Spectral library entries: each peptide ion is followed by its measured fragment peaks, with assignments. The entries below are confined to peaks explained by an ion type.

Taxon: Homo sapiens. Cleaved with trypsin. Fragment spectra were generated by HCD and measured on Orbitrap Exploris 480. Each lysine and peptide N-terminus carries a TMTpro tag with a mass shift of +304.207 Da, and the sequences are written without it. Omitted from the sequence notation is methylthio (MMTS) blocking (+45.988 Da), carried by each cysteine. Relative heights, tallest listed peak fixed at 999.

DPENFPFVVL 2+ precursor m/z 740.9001
120.08 / 999 imm F
217.13 / 526 internal FP-CO
231.17 / 66 y2
245.13 / 493 internal FP
344.20 / 155 internal PFV
420.24 / 672 b1
517.29 / 65 b2
646.34 / 243 b3
732.39 / 82 precursor-NH3^2
760.38 / 862 b4
879.45 / 200 a5
907.45 / 482 b5
Conf.: confident, 99%

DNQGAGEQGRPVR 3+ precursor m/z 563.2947
112.09 / 145 imm R-NH3
158.09 / 145 y1-NH3
169.13 / 82 internal PV-CO
175.12 / 999 y1
187.07 / 59 internal GE
197.13 / 75 internal PV
243.11 / 58 internal NQ
305.21 / 118 intact tag
354.21 / 165 y3-NH3
371.24 / 383 y3
392.25 / 111 a1
420.24 / 245 b1
510.31 / 59 y4-NH3
534.28 / 150 b2
567.34 / 195 y5-NH3
577.81 / 85 y11^2
626.32 / 82 y12-NH3^2
626.82 / 89 y12-NH3^2+i
634.83 / 453 y12^2
695.39 / 197 y6-NH3
712.42 / 79 y6
719.36 / 100 b4
881.46 / 241 y8-NH3
952.50 / 130 y9-NH3
1009.52 / 212 y10-NH3
1026.54 / 58 y10
1027.55 / 59 y10+i
Conf.: confident, 99%

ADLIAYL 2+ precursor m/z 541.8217
136.08 / 999 imm Y
376.25 / 49 b1
491.28 / 540 b2
576.37 / 80 a3
604.36 / 532 b3
717.45 / 118 b4
788.49 / 66 b5
Conf.: probable, 90%